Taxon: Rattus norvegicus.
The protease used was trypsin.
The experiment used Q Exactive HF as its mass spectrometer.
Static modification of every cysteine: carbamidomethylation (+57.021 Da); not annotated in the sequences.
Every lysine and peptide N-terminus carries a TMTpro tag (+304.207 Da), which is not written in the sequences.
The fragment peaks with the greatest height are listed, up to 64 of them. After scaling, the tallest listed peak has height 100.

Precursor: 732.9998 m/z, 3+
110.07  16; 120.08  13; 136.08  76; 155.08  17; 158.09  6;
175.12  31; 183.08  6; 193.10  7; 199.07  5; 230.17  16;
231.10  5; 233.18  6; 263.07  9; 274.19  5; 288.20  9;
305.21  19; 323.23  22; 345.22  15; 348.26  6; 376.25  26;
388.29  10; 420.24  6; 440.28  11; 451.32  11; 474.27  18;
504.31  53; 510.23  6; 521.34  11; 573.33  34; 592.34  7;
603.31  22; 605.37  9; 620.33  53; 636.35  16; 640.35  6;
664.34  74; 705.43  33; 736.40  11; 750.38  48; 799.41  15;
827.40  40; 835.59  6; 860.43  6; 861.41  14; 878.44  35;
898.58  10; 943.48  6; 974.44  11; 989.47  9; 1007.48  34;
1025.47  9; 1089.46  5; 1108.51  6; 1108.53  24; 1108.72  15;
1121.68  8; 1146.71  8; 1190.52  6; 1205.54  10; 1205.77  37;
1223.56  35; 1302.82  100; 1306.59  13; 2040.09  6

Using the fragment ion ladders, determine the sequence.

Neutral mass 2195.978 Da (precursor m/z 732.9998, 3+).

y ladder, starting at 19.018 for water plus a proton, read from the C-terminus:
y1 175.12: +156.10 = R
y2 274.19: +99.07 = V
y3 345.22: +71.03 = A
y4 474.27: +129.05 = E
y5 603.31: +129.04 = E
y6 750.38: +147.07 = F
y7 878.44: +128.06 = Q
y8 1007.48: +129.04 = E
y9 1108.53: +101.05 = T
y10 1223.56: +115.03 = D
Remaining mass between the last y ion and MH+: 973.42 = an open gap

Here is the b series, read from the N-terminus and starting from a proton (1.007):
b1 376.25: +375.24 = A with the terminal +304.21
b2 504.31: +128.06 = Q
b3 664.34: +160.03 = C(+57.02)
b4 827.40: +163.06 = Y
b5 974.44: +147.04 = M(+15.99)
b6 1089.46: +115.02 = D
b7 1190.52: +101.06 = T

It matches AQCYM(+15.99)DTEQFEEAVR, which is 2195.979 Da by calculation.

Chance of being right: 0.99
Peaks accounted for:
m/z 175.12: y1
m/z 274.19: y2
m/z 345.22: y3
m/z 474.27: y4
m/z 603.31: y5
m/z 750.38: y6
m/z 878.44: y7
m/z 1007.48: y8
m/z 1108.53: y9
m/z 1223.56: y10
m/z 376.25: b1
m/z 504.31: b2
m/z 664.34: b3
m/z 827.40: b4
m/z 974.44: b5
m/z 1089.46: b6
m/z 1190.52: b7
m/z 158.09: y1-NH3
m/z 860.43: y7-H2O
m/z 861.41: y7-NH3
m/z 989.47: y8-H2O
m/z 1205.54: y10-H2O
m/z 1306.59: y11-CH4SO
m/z 1025.47: b6-CH4SO
m/z 348.26: a1
m/z 636.35: a3
m/z 799.41: a4
m/z 231.10: int. TE
m/z 263.07: int. M(+15.99)D
m/z 120.08: imm. F
m/z 136.08: imm. Y
m/z 305.21: whole tag